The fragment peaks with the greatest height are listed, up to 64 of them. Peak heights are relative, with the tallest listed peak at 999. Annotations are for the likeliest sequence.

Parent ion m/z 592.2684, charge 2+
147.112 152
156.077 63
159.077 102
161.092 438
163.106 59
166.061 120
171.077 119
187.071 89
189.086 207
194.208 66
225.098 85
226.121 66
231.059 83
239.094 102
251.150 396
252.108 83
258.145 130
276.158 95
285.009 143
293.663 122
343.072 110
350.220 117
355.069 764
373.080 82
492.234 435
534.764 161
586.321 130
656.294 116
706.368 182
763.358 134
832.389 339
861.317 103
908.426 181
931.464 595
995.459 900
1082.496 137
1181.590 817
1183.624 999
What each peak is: 147.112 is y1, 161.092 is a2, 171.077 is b2-H2O, 189.086 is b2, 258.145 is y2-H2O, 276.158 is y2, 492.234 is y4, 706.368 is y6, 908.426 is y8, 995.459 is y9, 1082.496 is y10
Best candidate: TSSSDTLSEEK (prob. 99%)
PTMs: none
Calculated mass: 1182.5252 Da
Explained intensity: 33%
Backbone bonds with an ion: 7 of 10
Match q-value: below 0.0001
Taxon: Homo sapiens

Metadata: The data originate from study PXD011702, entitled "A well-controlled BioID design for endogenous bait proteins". This sample is of Homo sapiens origin. Sample details: strain: HCT116; material: cells; treatment: doxorubicin and biotin; dose: doxorubicin 1 µM; biotin 50 µM; time: 24 h; medium: McCoy's 5A with dialyzed FBS; extract: streptavidin enrichment of biotinylated proteins. Proteins were digested with trypsin. Mass spectrometer: Q Exactive. Processing: isotope clusters collapsed and converted to charge 1; other peaks left as measured.